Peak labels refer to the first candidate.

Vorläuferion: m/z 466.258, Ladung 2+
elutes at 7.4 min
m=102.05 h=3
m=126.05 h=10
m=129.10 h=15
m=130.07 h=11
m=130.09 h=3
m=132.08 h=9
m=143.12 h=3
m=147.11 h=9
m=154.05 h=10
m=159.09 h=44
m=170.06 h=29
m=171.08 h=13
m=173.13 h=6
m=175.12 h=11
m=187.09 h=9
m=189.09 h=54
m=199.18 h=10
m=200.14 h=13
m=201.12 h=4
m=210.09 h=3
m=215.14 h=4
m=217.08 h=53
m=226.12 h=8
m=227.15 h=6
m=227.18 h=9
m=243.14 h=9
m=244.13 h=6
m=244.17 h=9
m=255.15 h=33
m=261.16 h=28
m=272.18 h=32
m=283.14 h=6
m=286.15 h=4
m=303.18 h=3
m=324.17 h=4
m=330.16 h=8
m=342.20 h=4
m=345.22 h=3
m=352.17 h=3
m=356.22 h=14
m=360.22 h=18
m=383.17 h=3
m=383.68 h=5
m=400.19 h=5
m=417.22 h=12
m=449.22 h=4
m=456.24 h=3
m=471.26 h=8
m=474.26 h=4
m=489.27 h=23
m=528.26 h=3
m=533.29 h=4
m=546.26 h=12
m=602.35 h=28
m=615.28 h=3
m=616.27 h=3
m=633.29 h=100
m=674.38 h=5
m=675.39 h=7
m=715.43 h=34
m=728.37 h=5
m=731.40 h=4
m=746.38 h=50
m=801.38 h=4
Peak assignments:
102.05	imm E
129.10	y1-H2O
130.09	y1-NH3
147.11	y1
189.09	a2
217.08	b2
244.13	y2-NH3
261.16	y2
330.16	b3
342.20	internal LEV
356.22	internal ELL
360.22	y3
456.24	internal LEVN
471.26	y4-H2O
489.27	y4
602.35	y5
715.43	y6
Top candidate: SELLEVNK
ID confidence: 0.99
Modifications: none
Calculated monoisotopic mass: 930.5022 Da
Matched intensity: 36%
Bond coverage: 6 of 7
Measured neutral mass: 930.501 Da
Order taken from the database: S1-E2

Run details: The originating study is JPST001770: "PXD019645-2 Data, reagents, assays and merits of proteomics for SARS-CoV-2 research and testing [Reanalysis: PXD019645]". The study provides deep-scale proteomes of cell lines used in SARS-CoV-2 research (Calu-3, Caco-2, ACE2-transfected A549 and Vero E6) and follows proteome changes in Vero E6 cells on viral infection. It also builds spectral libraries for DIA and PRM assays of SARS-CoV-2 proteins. The proteins had been digested by trypsin. Instrument | Orbitrap Fusion Lumos.